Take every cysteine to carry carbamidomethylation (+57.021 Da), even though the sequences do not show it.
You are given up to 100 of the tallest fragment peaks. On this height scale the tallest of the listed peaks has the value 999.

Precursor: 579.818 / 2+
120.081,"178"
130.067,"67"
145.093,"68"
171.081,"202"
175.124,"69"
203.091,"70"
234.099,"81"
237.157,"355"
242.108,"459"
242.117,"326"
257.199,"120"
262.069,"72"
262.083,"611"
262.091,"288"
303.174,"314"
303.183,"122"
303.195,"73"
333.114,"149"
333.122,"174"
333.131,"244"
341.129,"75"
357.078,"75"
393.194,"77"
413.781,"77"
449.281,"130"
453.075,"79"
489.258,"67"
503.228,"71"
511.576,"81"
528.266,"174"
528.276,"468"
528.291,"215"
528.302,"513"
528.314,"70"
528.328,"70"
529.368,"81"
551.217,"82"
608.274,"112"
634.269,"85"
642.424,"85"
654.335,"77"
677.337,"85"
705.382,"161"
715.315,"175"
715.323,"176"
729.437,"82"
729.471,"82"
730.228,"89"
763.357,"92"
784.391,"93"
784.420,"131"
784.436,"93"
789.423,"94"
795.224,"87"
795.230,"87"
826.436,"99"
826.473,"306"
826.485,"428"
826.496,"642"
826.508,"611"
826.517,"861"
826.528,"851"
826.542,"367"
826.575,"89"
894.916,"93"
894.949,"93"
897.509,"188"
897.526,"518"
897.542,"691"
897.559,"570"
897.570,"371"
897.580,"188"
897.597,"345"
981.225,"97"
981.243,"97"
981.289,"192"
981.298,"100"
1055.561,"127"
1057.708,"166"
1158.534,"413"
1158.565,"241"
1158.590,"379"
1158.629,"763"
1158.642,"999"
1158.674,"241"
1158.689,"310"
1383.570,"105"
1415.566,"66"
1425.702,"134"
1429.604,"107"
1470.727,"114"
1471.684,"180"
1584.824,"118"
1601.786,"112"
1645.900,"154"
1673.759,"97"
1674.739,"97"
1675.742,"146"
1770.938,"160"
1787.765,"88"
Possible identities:
  TCAPSLLLQR [65%]
Neutral mass: 1157.621 Da
Ion assignments:
303.174 → y2+
642.424 → y5+
729.471 → y6+
826.517 → y7+
897.559 → y8+
449.281 → y8++
262.083 → b2+
333.122 → b3+
1158.629 → p+

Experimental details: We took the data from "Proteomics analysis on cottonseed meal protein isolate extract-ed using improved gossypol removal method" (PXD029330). Organism of origin: Gossypium hirsutum. Conditions of this sample: material: cottonseed meal protein isolate; treatment: gossypol removal (phosphoric acid in ethanol). Digestion enzyme: trypsin. Instrument = TripleTOF 6600.